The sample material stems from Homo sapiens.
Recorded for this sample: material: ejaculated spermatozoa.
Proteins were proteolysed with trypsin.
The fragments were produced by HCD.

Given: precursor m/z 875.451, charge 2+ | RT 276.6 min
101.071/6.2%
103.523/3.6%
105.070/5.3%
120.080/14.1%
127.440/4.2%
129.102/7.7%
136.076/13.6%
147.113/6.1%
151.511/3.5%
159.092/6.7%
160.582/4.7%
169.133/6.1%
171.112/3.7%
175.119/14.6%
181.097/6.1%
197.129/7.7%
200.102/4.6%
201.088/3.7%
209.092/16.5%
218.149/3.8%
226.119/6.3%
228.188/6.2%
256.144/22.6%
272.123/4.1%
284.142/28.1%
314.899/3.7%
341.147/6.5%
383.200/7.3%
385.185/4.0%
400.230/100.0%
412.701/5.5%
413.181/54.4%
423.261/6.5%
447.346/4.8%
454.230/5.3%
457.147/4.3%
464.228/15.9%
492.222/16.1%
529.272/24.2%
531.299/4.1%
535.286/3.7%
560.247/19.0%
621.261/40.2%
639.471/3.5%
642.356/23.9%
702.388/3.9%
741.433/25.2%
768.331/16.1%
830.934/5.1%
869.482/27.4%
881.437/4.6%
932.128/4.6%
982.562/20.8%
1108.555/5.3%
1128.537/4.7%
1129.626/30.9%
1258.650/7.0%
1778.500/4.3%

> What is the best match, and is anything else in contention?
{"(-17.03)-QPPWEFLQVLEPGAR": 0.99}

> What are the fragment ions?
{"101.071": "immonium Q", "120.080": "immonium F", "159.092": "immonium W", "175.119": "y1", "181.097": "a2", "209.092": "b2", "226.119": "int PGA", "256.144": "int PW-CO", "284.142": "int PW", "383.200": "y4-NH3", "400.230": "y4", "413.181": "int PWE", "464.228": "a4", "492.222": "b4", "529.272": "y5", "560.247": "int PWEF", "621.261": "b5", "642.356": "y6", "741.433": "y7", "768.331": "b6", "869.482": "y8", "982.562": "y9", "1108.555": "b9", "1129.626": "y10"}

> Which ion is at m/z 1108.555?
The peak at m/z 1108.555 is the ion b9, which here means the first 9 residues (QPPWEFLQV), charge 1+.

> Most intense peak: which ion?
m/z 400.230 is identified as y4, representing the last 4 residues (PGAR), charge 1+.